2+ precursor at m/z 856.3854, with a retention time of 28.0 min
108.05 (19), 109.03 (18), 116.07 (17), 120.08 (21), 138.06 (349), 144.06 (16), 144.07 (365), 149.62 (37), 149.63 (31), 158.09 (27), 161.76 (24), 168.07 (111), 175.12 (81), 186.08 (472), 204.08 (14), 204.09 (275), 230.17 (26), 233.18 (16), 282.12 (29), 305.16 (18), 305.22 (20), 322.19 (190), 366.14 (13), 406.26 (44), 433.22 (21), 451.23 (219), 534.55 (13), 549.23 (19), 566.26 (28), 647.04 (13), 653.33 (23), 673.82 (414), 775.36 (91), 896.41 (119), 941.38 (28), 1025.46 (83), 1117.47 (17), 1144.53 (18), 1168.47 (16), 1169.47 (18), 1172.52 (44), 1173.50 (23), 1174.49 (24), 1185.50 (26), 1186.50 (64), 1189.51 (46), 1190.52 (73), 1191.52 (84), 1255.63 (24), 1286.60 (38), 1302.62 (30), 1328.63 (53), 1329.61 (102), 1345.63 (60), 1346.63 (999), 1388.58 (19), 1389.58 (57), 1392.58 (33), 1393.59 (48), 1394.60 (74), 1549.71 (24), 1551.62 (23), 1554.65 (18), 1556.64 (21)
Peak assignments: 175.12 (y1); 322.19 (y2); 451.23 (y3); 566.26 (y4); 941.38 (y7); 406.26 (b1); 653.33 (b3); 896.41 (b5); 1025.46 (b6); 1172.52 (b7); 158.09 (y1-NH3); 305.16 (y2-NH3); 433.22 (y3-H2O); 549.23 (y4-NH3); 1144.53 (a7); 138.06 (oxonium HexNAc fragment); 144.07 (oxonium HexNAc fragment); 168.07 (oxonium HexNAc-2H2O); 186.08 (oxonium HexNAc-H2O); 204.09 (oxonium HexNAc); 366.14 (oxonium HexHexNAc); 673.82 (Y0^2); 775.36 (Y1^2); 1346.63 (Y0); 1549.71 (Y1); 120.08 (imm. F); 305.22 (intact tag)
Best match: (+304.21)-TC(+57.02)SQDEFR + O-linked sugar of composition HexNAc1Hex1 (+365.132 Da) (site open)
Estimated confidence: good
Measured neutral mass: 1710.756 Da

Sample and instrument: Taxonomy: Homo sapiens. Time-resolved IMPRINTS-CETSA (thermal shift proteomics) study of PC3 prostate cancer cells treated with 1 mM gemfibrozil, to find proteins whose thermal stability changes over time after treatment. DMSO control and four treatment times (30 min, 2 h, 6 h, 12 h) in three biological replicates were TMT16-multiplexed per heating temperature and fractionated before LC-MS. Experimental condition: strain: PC3; fraction: 18. The proteins were cleaved with trypsin. Recorded with HCD fragmentation (instrument: Q Exactive).